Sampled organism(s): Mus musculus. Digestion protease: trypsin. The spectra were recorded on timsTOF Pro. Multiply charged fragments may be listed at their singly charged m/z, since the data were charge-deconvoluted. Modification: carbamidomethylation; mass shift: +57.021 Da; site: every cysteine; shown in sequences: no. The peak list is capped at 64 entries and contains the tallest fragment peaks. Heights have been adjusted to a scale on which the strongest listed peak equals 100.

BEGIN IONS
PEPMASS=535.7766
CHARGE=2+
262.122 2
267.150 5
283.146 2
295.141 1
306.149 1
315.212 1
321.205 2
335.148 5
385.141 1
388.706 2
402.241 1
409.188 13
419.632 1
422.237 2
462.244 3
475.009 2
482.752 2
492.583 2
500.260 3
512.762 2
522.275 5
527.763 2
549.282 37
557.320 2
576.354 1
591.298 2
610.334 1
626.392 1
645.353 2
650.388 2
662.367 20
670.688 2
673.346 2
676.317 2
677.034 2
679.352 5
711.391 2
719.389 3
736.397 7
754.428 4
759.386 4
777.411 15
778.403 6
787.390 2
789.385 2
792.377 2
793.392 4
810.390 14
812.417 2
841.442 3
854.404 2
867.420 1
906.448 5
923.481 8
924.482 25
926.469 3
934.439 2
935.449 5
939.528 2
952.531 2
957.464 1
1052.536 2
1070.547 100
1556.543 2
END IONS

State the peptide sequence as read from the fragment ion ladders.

Neutral precursor mass: 1069.539 Da, from m/z 535.7766 at charge 2+.

Starting from water plus a proton (19.018), the y series reads from the C-terminus:
y2 335.148: +316.130 = a gap, perhaps C(+57.02) + R
y(n) 549.282: +214.134 = a gap, perhaps L/I + T
y(n) 662.367: +113.085 = L/I
y(n) 923.481: +261.114 = a gap, perhaps F + N
From the end of the y ladder to the whole peptide (MH+): 147.06 = F

Stepping through the b ions from the N-terminus, beginning from a proton (1.007):
b2 295.141: +294.134 = perhaps F + F
b3 409.188: +114.047 = N
b4 522.275: +113.087 = L/I
b(n) 736.397: +214.122 = a gap, perhaps L/I + T
Between the last b ion and the whole peptide (MH+ - H2O): 316.14 = a gap, perhaps C(+57.02) + R

Given the precursor mass, the b ion at 295.141 and the y ion at 923.481 break bonds that are 147.07 apart: F

From these steps alone: FFNL{214.122}{316.130}. Each L may be isoleucine.

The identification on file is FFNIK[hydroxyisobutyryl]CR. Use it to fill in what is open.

214.122 = K[hydroxyisobutyryl] (calculated 214.132)
316.130 = C[Carbamidomethyl]R (calculated 316.132)
The whole peptide comes to 1069.538 Da, against 1069.539 measured.

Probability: 0.90
Peak annotations: y2 = 335.15 | y3 = 549.28 | y4 = 662.37 | y5²⁺ = 388.71 | y6 = 923.48 | y6²⁺ = 462.24 | b2 = 295.14 | b3 = 409.19 | b4 = 522.28 | b5 = 736.40 | y5-NH3 = 759.39 | y6-NH3 = 906.45 | b5-NH3 = 719.39 | a2 = 267.15 | parent = 1070.55